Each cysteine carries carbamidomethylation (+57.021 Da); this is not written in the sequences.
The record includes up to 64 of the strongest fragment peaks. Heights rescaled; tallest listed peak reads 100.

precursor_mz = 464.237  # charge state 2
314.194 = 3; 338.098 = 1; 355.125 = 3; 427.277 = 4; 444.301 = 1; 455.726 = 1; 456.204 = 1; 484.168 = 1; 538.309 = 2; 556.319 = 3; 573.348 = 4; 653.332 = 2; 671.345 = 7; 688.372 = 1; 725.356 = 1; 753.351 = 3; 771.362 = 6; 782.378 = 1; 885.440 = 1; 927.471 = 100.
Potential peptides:
1) (pyro)-QQDEIRR, 99%
Molecular formula: C37H62N14O14
Share of listed intensity explained: 23%
Bond coverage: 4 of 6
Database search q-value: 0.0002
Taxon: Mus musculus
Precursor neutral mass: 926.459 Da
Order not shown by the fragments: Q1-Q2, I5-R6
Identified fragments: [(444.30, "y3"), (573.35, "y4"), (688.37, "y5"), (355.13, "b3"), (484.17, "b4"), (753.35, "b6"), (314.19, "y2-NH3"), (427.28, "y3-NH3"), (556.32, "y4-NH3"), (671.35, "y5-NH3"), (338.10, "b3-NH3"), (725.36, "a6"), (455.73, "precursor-NH3^2+")]

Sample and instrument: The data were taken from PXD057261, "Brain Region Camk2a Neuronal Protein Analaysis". Organism: Mus musculus. Recorded for this sample: extract: BONCAT-labelled protein enrichment (DBCO beads). Protein cleavage by trypsin. The mass spectrometer was timsTOF Pro.